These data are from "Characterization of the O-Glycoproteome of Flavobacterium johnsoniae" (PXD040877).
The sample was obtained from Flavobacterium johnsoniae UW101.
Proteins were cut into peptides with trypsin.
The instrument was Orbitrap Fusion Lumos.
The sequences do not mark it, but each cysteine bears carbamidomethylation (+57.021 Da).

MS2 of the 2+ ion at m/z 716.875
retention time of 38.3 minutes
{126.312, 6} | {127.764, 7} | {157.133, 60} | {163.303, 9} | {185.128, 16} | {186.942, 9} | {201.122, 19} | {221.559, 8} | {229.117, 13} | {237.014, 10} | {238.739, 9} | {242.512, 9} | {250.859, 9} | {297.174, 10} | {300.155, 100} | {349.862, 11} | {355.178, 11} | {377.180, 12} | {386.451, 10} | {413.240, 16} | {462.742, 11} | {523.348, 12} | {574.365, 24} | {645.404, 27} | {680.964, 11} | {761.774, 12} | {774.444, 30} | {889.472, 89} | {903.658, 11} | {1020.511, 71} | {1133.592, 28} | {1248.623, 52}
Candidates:
1. AIDLMDEAASKLR (confident, 99%)
PTMs: none
Molecular formula: C60H105N17O21S
Theoretical neutral mass: 1431.7392 Da
Explained intensity: 74%
Bond coverage: 7 of 12
Protein's organism: Flavobacterium johnsoniae
Order taken from the database: A1-I2, A9-R13
Fragment matches: 157.133 a2, 185.128 b2, 201.122 int(ID-CO), 229.117 int(ID), 300.155 b3, 413.240 b4, 574.365 y5, 645.404 y6, 774.444 y7, 889.472 y8, 1020.511 y9, 1133.592 y10, 1248.623 y11